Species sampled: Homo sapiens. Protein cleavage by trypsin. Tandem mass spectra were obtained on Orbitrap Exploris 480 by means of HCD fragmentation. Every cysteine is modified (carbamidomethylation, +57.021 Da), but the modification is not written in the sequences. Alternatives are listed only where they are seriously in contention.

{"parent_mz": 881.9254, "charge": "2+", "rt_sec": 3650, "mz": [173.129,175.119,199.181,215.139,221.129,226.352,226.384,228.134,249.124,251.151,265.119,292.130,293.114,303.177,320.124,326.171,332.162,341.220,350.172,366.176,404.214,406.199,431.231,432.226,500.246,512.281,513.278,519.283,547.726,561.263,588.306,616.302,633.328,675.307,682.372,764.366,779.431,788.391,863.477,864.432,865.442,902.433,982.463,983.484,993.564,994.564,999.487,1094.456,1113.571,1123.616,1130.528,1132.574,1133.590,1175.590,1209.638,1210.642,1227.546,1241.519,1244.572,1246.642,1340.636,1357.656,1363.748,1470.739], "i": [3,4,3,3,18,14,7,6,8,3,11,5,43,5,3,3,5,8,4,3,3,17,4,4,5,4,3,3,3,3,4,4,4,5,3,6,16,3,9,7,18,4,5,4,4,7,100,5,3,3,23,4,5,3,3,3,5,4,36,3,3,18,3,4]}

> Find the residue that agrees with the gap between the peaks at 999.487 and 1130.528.
Between the peaks lies a gap of 131.041, matching methionine (M), for which the residue mass is 131.040.

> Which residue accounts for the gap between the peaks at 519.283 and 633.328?
Delta = 114.045; match: asparagine (N) (residue mass 114.043).

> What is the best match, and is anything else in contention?
YEILNMPNLNEEQR
Certainty: very high

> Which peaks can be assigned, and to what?
175.12 (y1), 228.13 (int. LN), 265.12 (a2), 293.11 (b2), 303.18 (y2), 341.22 (int. ILN), 406.20 (b3), 432.23 (y3), 500.25 (y8++), 519.28 (b4), 561.26 (y4), 616.30 (b5-NH3), 633.33 (b5), 675.31 (y5), 764.37 (b6), 788.39 (y6), 902.43 (y7), 982.46 (y8-NH3), 999.49 (y8), 1130.53 (y9), 1227.55 (y10-NH3), 1244.57 (y10), 1340.64 (y11-NH3), 1357.66 (y11), 1470.74 (y12)

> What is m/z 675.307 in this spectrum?
The peak at m/z 675.307 is assigned to y5, which represents the last 5 residues (NEEQR), charge 1+.